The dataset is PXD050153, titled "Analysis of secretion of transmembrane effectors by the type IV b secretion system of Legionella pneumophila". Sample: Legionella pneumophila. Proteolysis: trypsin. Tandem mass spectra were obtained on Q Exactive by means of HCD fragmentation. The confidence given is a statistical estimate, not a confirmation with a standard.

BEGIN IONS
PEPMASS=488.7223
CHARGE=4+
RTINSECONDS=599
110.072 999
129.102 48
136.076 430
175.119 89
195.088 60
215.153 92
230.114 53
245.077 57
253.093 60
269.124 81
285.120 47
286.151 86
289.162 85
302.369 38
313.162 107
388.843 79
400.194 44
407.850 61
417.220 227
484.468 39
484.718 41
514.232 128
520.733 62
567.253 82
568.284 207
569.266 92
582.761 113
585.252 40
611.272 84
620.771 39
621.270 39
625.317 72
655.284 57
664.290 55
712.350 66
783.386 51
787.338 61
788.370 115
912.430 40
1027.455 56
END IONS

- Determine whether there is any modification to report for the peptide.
  None.

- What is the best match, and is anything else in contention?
  ERPANYGHDEASHAQNR (prob. 90%)

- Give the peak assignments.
  110.072  Imm-H
136.076  Imm-Y
175.119  y(1)
195.088  GH internal
245.077  DE internal
253.093  HD internal
269.124  b(2)-17
286.151  b(2)
289.162  y(2)
313.162  y(5)^2+
388.843  y(10)^3+
400.194  y(3)-17
407.850  y(11)^3+
417.220  y(3)
484.468  prec-17^4+
484.718  prec-17^4+ 13C
514.232  y(9)^2+
520.733  b(9)^2+
568.284  b(5)
582.761  y(10)^2+
585.252  b(10)^2+
611.272  y(11)^2+
620.771  b(11)^2+
621.270  b(11)^2+ 13C
625.317  y(5)
655.284  b(12)-18^2+
664.290  b(12)^2+
712.350  y(6)
783.386  y(7)
788.370  b(7)
912.430  y(8)
1027.455  y(9)

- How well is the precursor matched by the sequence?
  With a calculated m/z of 488.7243, the error comes to -4.1 ppm.